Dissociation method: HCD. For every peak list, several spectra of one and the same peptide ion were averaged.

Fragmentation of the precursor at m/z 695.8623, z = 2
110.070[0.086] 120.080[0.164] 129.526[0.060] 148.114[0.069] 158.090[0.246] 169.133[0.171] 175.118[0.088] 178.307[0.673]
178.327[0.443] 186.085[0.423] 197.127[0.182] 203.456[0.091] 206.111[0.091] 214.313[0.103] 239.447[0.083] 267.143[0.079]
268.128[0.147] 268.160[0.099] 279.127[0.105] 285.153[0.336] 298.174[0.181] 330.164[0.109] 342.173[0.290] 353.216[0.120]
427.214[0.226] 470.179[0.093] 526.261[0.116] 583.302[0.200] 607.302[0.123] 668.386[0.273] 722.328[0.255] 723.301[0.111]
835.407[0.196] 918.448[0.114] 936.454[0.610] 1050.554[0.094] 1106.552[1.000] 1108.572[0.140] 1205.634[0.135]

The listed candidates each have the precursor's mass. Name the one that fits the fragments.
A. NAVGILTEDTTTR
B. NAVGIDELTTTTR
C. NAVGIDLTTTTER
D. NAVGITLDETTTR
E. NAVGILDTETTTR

The peptide is NAVGITLDETTTR (D).

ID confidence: almost certain
Annotation: 175.118: y1 +R; 607.302: y5; 722.328: y6 +D; 835.407: y7 +L; 936.454: y8 +T; 1106.552: y10 +GI; 1205.634: y11 +V; 186.085: b2 +NA; 285.153: b3 +V; 342.173: b4 +G; 918.448: y8-H2O; 267.143: b3-H2O; 268.128: b3-NH3; 158.090: a2; 330.164: int(TLD)